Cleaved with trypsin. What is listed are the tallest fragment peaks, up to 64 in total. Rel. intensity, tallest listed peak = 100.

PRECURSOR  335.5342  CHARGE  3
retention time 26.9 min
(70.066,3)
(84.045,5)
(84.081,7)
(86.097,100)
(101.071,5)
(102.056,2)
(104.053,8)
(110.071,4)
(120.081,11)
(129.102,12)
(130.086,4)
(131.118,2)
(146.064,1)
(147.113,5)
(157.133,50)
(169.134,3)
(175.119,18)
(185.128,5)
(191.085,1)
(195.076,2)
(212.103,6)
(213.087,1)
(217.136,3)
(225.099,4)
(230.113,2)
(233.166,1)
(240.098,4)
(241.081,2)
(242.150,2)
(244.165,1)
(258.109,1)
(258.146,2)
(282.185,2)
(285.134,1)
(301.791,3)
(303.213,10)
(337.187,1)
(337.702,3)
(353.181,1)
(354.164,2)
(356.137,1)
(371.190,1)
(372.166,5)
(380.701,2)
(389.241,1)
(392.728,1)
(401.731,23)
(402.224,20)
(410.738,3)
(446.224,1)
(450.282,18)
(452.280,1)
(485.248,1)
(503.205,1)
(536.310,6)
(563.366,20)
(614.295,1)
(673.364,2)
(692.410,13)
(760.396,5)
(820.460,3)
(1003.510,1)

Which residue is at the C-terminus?
R, that is, arginine.

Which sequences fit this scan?
AIQELFKR
Chance of being right: 99%

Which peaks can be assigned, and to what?
y1 (175.119), y2 (303.213), y3 (450.282), y4 (563.366), y4++ (282.185), y5 (692.410), y6 (820.460), y6++ (410.738), b2 (185.128), y5-H2O++ (337.702), y6-H2O++ (401.731), y6-NH3++ (402.224), a2 (157.133), internal-QE-CO (230.113), internal-QE-H2O (240.098), internal-IQ (242.150), internal-QE (258.109), internal-IQE-H2O (353.181), internal-IQE (371.190), immonium E-H2O (84.045), immonium K-NH3 (84.081), immonium L/I (86.097), immonium Q (101.071), immonium E (102.056), immonium F (120.081)

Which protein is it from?
Tubulin beta chain (SMACR_00640, A0A8S8ZB69), residues 327 to 334; the same sequence is also encoded elsewhere (other genes: 2).

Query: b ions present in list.
b2.

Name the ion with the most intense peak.
Peak at m/z 86.097, assigned immonium L/I: the immonium ion of leucine or isoleucine.